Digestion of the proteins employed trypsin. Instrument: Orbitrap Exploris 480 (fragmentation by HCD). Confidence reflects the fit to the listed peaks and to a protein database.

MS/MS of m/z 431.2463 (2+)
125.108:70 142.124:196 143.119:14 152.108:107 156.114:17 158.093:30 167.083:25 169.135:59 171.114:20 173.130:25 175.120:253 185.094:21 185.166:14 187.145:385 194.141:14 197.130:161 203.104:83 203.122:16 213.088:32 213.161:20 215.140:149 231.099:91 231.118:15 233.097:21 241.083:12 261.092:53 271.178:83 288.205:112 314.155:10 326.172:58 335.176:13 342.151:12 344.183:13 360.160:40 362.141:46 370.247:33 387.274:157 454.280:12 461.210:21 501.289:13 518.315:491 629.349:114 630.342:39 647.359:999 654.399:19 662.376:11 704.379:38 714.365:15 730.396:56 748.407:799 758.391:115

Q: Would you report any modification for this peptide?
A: No modifications to list.

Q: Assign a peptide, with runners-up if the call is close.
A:
* LTEMVLR 99%

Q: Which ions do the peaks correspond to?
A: 175.12 y1, 288.21 y2, 387.27 y3, 518.32 y4, 647.36 y5, 748.41 y6, 215.14 b2, 344.18 b3, 158.09 y1-NH3, 271.18 y2-NH3, 370.25 y3-NH3, 501.29 y4-NH3, 629.35 y5-H2O, 730.40 y6-H2O, 197.13 b2-H2O, 326.17 b3-H2O, 187.15 a2, 185.17 int. VL-CO, 203.10 int. TE-CO, 203.12 int. MV-CO, 213.09 int. TE-H2O, 213.16 int. VL, 231.10 int. TE, 231.12 int. MV, 233.10 int. EM-CO, 261.09 int. EM, 342.15 int. EMV-H2O, 360.16 int. EMV, 362.14 int. TEM, 461.21 int. TEMV

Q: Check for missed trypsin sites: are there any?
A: No missed sites.

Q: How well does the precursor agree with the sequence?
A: The error is -1.1 ppm relative to the theoretical m/z of 431.2468.